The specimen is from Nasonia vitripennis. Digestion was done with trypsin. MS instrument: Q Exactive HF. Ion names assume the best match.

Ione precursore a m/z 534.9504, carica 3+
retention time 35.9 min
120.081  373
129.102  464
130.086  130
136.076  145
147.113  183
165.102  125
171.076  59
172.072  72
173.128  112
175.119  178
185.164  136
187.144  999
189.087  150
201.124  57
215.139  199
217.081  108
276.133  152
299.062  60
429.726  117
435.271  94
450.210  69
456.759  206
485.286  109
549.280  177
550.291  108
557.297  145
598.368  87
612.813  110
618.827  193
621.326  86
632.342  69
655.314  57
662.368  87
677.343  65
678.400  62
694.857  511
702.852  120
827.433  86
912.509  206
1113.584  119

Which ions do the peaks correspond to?
175.119 -> y(1) +R, 435.271 -> y(3) +FI, 550.291 -> y(4) +D, 678.400 -> y(5) +K, 912.509 -> y(7) +PH, 456.759 -> y(7)^2+, 1113.584 -> y(9) +SN, 557.297 -> y(9)^2+, 621.326 -> y(10)^2+ +Q, 694.857 -> y(11)^2+ +F, 215.139 -> b(2) +TI, 612.813 -> y(10)-17^2+, 187.144 -> a(2), 276.133 -> internal FQ, 120.081 -> imm(F)

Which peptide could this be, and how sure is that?
TIFQSNPHKDFIR
Probability: 99%
Alternative assignments: none close